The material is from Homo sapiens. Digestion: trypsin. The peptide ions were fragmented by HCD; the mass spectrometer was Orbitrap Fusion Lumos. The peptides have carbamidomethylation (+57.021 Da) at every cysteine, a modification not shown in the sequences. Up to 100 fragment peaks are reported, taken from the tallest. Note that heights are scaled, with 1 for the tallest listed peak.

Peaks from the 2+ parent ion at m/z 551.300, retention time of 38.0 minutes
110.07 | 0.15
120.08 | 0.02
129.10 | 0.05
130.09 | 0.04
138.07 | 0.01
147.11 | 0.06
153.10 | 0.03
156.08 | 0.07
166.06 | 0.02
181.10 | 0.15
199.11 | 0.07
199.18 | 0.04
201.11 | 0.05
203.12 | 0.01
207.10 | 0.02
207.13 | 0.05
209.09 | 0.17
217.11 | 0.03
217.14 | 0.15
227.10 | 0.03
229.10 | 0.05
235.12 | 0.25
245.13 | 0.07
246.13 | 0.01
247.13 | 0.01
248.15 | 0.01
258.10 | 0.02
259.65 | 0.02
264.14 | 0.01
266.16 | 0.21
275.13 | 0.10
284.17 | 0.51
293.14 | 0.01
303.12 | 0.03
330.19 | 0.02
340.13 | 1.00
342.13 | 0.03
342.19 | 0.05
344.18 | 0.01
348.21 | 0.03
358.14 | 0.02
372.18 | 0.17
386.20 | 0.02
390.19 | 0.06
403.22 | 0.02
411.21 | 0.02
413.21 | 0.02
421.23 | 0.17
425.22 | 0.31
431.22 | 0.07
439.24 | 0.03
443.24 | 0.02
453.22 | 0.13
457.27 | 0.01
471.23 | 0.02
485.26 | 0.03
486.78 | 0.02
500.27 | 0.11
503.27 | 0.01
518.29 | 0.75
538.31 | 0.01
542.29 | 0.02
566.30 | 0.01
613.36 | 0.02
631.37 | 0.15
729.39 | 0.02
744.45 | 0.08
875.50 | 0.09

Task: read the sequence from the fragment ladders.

The neutral mass calculated from the precursor m/z 551.300 and charge 2+ is 1100.585 Da.

Here is the y series, read from the C-terminus and starting from water plus a proton (19.018):
y1 147.11: +128.09 = K
y2 284.17: +137.06 = H
y3 421.23: +137.06 = H
y4 518.29: +97.06 = P
y5 631.37: +113.08 = L/I
y6 744.45: +113.08 = L/I
y7 875.50: +131.05 = M
End of the y ladder to MH+: 226.09 = perhaps E + P (order unknown)

b-ion ladder, read starting at the N-terminus, from a single proton (1.007):
b2 227.10: +226.09 = perhaps E + P (order unknown)
b3 358.14: +131.04 = M
b4 471.23: +113.09 = L/I

Reading, N- to C-terminus: [226.09]MLLPHHK (unresolved stretches are given as masses). L = Leu or Ile.

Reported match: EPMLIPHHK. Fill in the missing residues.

- EP: calculated 226.095, observed 226.09
Total: 1100.580 Da calculated, 1100.585 Da from the precursor.

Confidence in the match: near certain
Assigned peaks:
147.11: y1
284.17: y2
421.23: y3
518.29: y4
259.65: y4^2+
631.37: y5
744.45: y6
875.50: y7
486.78: y8^2+
227.10: b2
358.14: b3
471.23: b4
129.10: y1-18
130.09: y1-17
266.16: y2-18
403.22: y3-18
500.27: y4-18
209.09: b2-18
340.13: b3-18
453.22: b4-18
566.30: b5-18
199.11: a2
443.24: a4
542.29: parent-18^2+
201.11: int. PM-28
207.13: int. PH-28
217.14: int. ML-28
229.10: int. PM
235.12: int. PH
245.13: int. ML
247.13: int. HH-28
275.13: int. HH
342.19: int. PML
348.21: int. IPH
372.18: int. PHH
485.26: int. IPHH
110.07: Imm-H